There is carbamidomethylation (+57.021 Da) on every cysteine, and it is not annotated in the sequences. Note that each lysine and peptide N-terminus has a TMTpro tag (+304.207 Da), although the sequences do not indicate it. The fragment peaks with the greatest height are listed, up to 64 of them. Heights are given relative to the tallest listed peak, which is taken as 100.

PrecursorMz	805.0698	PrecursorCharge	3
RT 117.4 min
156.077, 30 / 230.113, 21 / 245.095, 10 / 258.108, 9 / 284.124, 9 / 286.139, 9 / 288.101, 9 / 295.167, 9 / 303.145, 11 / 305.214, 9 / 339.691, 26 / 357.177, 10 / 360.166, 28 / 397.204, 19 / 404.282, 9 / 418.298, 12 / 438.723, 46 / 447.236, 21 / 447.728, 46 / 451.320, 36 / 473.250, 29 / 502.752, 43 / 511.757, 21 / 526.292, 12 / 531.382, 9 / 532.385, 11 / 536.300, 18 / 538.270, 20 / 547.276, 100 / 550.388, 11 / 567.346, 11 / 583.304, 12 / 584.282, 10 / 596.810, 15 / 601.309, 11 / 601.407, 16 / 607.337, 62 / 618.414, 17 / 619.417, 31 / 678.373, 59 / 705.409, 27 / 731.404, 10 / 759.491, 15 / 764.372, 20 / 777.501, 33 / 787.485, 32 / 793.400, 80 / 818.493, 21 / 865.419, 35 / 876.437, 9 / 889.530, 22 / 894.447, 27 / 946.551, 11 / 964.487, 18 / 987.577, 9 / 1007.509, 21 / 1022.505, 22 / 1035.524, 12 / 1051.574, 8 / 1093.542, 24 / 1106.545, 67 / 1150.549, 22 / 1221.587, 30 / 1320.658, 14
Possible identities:
#1 SGSAADTQAVADAVTYQLGFH 0.99
Modified residues: only the fixed ones | Formula: C99[13C]7H162N26[15N]2O36 | Calculated mass: 2412.1882 Da | Error: -0.3 ppm | Bond coverage: 18 of 20 | From protein: Proteasome subunit beta type-6 (PSMB6, P28072) | Protein positions: 80-100 | Protein's organism: Homo sapiens | Neutral mass: 2412.188 Da
Peak assignments: 156.077 -> y1, 303.145 -> y2, 360.166 -> y3, 473.250 -> y4, 601.309 -> y5, 764.372 -> y6, 865.419 -> y7, 964.487 -> y8, 1035.524 -> y9, 1150.549 -> y10, 1221.587 -> y11, 1320.658 -> y12, 536.300 -> b3, 607.337 -> b4, 678.373 -> b5, 793.400 -> b6, 894.447 -> b7, 1022.505 -> b8, 1093.542 -> b9, 584.282 -> y5-NH3, 876.437 -> b7-H2O, 230.113 -> int SAA, 258.108 -> int AAD, 286.139 -> int VAD, 357.177 -> int AVAD, 305.214 -> cleaved tag

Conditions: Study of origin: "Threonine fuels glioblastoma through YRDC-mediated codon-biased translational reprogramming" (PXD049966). The material is from Homo sapiens. Conditions of this sample: strain: GSC456; material: glioblastoma stem cells; health: glioblastoma; fraction: 04. Protease: trypsin. Instrument = Orbitrap Fusion Lumos; fragmentation = HCD.